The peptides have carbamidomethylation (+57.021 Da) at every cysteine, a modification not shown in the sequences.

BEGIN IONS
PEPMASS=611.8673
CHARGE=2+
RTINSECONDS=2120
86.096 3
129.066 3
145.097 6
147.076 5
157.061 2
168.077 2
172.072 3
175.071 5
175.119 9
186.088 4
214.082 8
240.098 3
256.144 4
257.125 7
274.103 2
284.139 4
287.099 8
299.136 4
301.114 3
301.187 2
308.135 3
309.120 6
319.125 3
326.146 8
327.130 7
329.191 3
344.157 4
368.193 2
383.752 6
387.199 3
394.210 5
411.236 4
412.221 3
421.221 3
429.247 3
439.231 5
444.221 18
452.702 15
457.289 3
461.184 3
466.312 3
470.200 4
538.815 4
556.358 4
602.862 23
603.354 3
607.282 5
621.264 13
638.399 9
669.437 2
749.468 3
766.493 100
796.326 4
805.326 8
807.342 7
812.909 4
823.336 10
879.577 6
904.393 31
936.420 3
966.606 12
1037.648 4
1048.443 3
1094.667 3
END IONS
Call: QGASIPLVRPGK
Conf.: almost certain, 99%
Competing matches: n/a
PTMs: none
Elemental formula: C54H95N17O15
Precursor error: +0.6 ppm
Intensity explained: 49%
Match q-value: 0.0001
Precursor neutral mass: 1221.720 Da
Residues whose order the peaks leave open: P10-G11
Ion assignments:
y7: 766.493
precursor-H2O 2+: 602.862
y9: 966.606
b4-H2O: 326.146
b3: 257.125
b4-NH3: 327.130
y7 2+: 383.752
y8: 879.577
b5-H2O: 439.231
b11 2+: 538.815
b2: 186.088
y10: 1037.648
y5: 556.358
b4: 344.157
y11: 1094.667
b3-NH3: 240.098
y4: 457.289
int. PLVR: 466.312
y7-NH3: 749.468
int. GA: 129.066
imm. L/I: 86.096
precursor-NH3 2+: 603.354
y6: 669.437
b2-H2O: 168.077
y3: 301.187

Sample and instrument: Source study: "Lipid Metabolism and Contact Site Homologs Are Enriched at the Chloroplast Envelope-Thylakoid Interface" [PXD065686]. The sample is from Lathyrus oleraceus. The sample: material: chloroplast membrane fraction; extract: sucrose gradient membrane fraction, in-gel tryptic digest. Digestion was done with trypsin. Acquired on Orbitrap Eclipse.